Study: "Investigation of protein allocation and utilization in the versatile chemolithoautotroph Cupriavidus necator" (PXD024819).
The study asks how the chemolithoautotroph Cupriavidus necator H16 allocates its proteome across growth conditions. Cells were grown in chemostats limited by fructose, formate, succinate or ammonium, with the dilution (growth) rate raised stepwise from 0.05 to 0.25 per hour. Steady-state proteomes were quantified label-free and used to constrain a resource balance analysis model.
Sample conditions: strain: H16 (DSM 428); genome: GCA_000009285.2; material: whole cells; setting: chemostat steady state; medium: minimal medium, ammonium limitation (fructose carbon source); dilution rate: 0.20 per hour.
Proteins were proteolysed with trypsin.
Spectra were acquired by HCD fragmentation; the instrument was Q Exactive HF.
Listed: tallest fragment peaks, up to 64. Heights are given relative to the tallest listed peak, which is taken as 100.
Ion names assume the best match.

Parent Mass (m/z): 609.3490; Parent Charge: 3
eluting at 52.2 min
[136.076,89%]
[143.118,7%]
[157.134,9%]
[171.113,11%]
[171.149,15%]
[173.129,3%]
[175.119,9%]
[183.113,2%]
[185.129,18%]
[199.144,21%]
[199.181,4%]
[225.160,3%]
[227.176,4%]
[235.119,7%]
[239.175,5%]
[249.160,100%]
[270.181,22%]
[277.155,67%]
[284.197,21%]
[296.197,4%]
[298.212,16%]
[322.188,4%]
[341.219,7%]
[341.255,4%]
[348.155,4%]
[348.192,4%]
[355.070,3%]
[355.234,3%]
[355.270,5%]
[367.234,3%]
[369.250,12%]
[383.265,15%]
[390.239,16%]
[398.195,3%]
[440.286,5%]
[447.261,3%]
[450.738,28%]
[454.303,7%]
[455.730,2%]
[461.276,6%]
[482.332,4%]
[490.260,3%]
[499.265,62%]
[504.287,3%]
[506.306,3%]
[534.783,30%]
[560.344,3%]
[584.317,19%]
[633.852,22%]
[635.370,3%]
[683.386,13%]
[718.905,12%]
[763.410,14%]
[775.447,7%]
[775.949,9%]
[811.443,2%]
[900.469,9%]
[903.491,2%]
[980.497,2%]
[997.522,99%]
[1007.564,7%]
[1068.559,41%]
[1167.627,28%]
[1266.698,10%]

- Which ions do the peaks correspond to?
  175.12,y1
322.19,y2
506.31,y4
763.41,y6
900.47,y7
450.74,y7²⁺
997.52,y8
499.27,y8²⁺
1068.56,y9
534.78,y9²⁺
1167.63,y10
584.32,y10²⁺
1266.70,y11
633.85,y11²⁺
683.39,y12²⁺
718.91,y13²⁺
775.45,y14²⁺
277.16,b2
390.24,b3
461.28,b4
560.34,b5
980.50,y8-NH3
490.26,y8-H2O²⁺
249.16,a2
143.12,int. AV-CO
157.13,int. LA-CO
171.11,int. AV
171.15,int. VV-CO
185.13,int. LA
199.14,int. VV
199.18,int. LL-CO
227.18,int. LL
235.12,int. PH
270.18,int. AVV
284.20,int. LAV
298.21,int. LLA
367.23,int. VVAP
369.25,int. AVVV
383.27,int. LAVV
136.08,imm Y
775.95,y14²⁺ 13C

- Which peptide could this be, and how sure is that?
  YLLAVVVAPHEQALFR, 99%

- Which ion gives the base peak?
  m/z 249.160 is due to a2, that is, the first 2 residues (YL), charge 1+, minus CO.